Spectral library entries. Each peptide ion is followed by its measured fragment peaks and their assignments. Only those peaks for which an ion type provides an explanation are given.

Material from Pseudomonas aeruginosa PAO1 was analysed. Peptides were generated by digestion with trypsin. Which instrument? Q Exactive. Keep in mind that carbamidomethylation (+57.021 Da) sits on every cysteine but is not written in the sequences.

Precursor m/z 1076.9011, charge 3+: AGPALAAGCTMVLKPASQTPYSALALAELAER
[226.118,31%] (b3)
[233.093,3%] (int TM)
[242.186,5%] (int LK)
[269.160,18%] (a4)
[282.181,13%] (int PAL)
[297.155,37%] (b4)
[339.200,5%] (int GPAL)
[353.217,3%] (int PALA)
[375.201,3%] (y3)
[382.244,36%] (a5)
[384.185,3%] (int PASQ)
[392.225,4%] (b5-H2O)
[410.239,39%] (b5)
[424.252,4%] (int PALAA)
[453.279,25%] (a6)
[463.266,4%] (b6-H2O)
[481.276,45%] (b6)
[485.234,10%] (int PASQT)
[488.280,9%] (y4)
[524.317,9%] (a7)
[534.308,4%] (b7-H2O)
[552.312,26%] (b7)
[609.334,5%] (b8)
[617.324,6%] (y5)
[688.362,16%] (y6)
[702.381,6%] (y13 2+)
[801.452,18%] (y7)
[872.476,23%] (y8)
[944.485,11%] (y18 2+)
[985.568,14%] (y9)
[1001.456,4%] (b11)
[1008.536,12%] (y19 2+)
[1009.037,19%] (y19 2+ isotope)
[1056.601,10%] (y10)
[1100.524,10%] (b12)
[1114.599,4%] (y21 2+)
[1143.626,23%] (y11)
[1213.613,13%] (b13)
[1214.607,15%] (b25 2+)
[1306.706,11%] (y12)
[1339.182,16%] (y25 2+)
[1374.720,23%] (y26 2+)
[1375.211,54%] (y26 2+ isotope)
[1401.715,6%] (y27-NH3 2+)
[1403.753,85%] (y13)
[1410.223,22%] (y27 2+)
[1410.725,71%] (y27 2+ isotope)
[1504.799,20%] (y14)
[1719.870,6%] (y16)
[1887.984,78%] (y18)
[1888.979,100%] (y18 isotope)
[2016.080,14%] (y19)
P(correct): 0.99